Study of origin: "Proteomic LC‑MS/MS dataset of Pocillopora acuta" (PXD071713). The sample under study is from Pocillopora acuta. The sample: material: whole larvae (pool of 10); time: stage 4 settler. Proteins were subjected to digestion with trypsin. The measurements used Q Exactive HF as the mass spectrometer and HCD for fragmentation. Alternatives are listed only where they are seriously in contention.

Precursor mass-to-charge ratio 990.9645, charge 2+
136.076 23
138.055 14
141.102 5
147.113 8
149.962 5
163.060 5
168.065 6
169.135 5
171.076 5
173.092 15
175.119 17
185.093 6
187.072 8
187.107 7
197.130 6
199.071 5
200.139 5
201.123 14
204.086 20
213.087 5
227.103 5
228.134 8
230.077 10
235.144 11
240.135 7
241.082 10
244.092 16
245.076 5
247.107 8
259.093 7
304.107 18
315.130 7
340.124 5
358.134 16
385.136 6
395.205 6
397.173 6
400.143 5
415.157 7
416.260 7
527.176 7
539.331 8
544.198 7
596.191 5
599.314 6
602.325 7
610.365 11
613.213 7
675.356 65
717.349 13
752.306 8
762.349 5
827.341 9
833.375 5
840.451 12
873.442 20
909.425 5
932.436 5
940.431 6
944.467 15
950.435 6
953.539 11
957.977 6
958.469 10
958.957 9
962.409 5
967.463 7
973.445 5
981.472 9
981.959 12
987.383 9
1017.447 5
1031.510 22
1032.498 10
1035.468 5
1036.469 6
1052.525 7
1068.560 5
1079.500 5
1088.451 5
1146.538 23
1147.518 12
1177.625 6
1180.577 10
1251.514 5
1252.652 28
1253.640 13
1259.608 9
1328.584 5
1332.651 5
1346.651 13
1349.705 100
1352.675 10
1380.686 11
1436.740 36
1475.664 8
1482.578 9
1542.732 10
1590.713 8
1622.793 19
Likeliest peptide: YVQDESLDSAGVDADIQR (confidence 99%)
Formula: C82H129N23O34
Calculated monoisotopic mass: 1979.9072 Da
Mass error: +3.6 ppm
Bond coverage: 12 of 17
Observed mass: 1979.914 Da
Explained peaks: Y immonium 136.076 | y1 175.119 | a2 235.144 | y3 416.260 | y5 602.325 | y6 717.349 | y8 873.442 | y17++ 909.425 | y9 944.467 | prec-H2O++ 981.959 | y10 1031.510 | y11 1146.538 | y12 1259.608 | y13 1346.651 | y15 1590.713